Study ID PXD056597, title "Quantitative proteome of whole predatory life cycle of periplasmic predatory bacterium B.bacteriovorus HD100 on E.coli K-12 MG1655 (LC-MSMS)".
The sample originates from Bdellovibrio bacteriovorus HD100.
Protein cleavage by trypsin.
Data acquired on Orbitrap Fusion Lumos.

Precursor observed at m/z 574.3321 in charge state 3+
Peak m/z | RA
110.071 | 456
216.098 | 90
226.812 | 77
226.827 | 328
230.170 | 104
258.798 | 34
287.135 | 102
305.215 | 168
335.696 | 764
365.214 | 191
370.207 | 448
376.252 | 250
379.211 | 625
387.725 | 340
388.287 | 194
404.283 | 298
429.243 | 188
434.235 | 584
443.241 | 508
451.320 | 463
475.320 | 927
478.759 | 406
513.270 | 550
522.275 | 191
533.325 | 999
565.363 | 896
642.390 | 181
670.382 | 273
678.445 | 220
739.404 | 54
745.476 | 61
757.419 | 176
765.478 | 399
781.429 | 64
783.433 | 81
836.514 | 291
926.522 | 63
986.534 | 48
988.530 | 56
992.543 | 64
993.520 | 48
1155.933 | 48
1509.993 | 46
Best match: (+304.21)-VEHSQASINK(+304.21), probability 0.99
Chemical formula: C62[13C]14H127N17[15N]4O23
Calculated monoisotopic mass: 1719.9765 Da
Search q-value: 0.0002
Source protein: Uncharacterized FAD-dependent dehydrogenase (Bd1860, Q6MLZ3)
Protein positions: 267-276
Species: Bdellovibrio bacteriovorus
Neutral mass: 1719.974 Da
Residues the ladder does not order: none
Peaks accounted for:
110.071: imm(H)
216.098: internal SQ
287.135: internal SQA
305.215: tag ion
335.696: b3^2
370.207: b4-18^2
379.211: b4^2
404.283: b1
434.235: b5-18^2
443.241: b5^2
451.320: y1
478.759: b6^2
513.270: b7-18^2
522.275: b7^2
533.325: b2
565.363: y2
642.390: a3
670.382: b3
678.445: y3
739.404: b4-18
757.419: b4
765.478: y4
836.514: y5